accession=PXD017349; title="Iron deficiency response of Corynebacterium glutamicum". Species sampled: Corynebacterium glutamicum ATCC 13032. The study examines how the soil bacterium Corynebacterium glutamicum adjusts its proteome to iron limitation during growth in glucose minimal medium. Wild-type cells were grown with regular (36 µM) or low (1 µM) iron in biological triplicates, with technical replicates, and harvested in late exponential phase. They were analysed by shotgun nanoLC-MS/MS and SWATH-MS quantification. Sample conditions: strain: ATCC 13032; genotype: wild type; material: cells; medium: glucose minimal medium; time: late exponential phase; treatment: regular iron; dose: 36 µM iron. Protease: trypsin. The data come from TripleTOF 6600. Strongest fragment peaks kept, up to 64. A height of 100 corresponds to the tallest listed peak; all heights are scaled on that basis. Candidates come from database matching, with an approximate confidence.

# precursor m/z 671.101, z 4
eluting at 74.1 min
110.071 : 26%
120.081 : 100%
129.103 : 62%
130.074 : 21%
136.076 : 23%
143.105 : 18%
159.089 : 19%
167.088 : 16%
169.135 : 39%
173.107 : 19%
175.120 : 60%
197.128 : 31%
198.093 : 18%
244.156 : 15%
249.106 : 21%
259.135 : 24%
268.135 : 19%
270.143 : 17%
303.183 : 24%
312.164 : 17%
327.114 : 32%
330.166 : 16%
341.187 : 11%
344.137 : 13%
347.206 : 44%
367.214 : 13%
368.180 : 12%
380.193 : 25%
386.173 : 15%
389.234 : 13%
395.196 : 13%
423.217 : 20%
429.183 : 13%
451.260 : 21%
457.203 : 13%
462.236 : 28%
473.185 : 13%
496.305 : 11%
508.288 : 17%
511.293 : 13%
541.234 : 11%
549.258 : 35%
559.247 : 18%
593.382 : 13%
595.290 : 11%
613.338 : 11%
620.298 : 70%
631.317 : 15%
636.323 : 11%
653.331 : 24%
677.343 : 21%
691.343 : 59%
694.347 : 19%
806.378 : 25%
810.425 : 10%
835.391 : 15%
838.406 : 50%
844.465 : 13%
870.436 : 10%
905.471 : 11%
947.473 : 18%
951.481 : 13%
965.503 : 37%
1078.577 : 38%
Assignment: LKEHLADTGIPVLGNGDIFAASDATR
Confidence in the match: probable, 90%
Next best: none
PTMs: none
Molecular formula: C117H189N33O39
Theoretical neutral mass: 2680.3820 Da
Bond coverage: 11 of 25
Organism: Corynebacterium glutamicum
Observed mass: 2680.375 Da
Residues whose order the peaks leave open: L1-H4, L5-G9, P11-D17, A24-T25
Ion assignments: 110.071 = imm(H), 120.081 = imm(F), 130.074 = y2-NH3++, 175.120 = y1, 347.206 = y3, 380.193 = int(EHL), 462.236 = y4, 508.288 = b4, 549.258 = y5, 620.298 = y6, 691.343 = y7, 838.406 = y8, 951.481 = y9, 965.503 = b9, 1078.577 = b10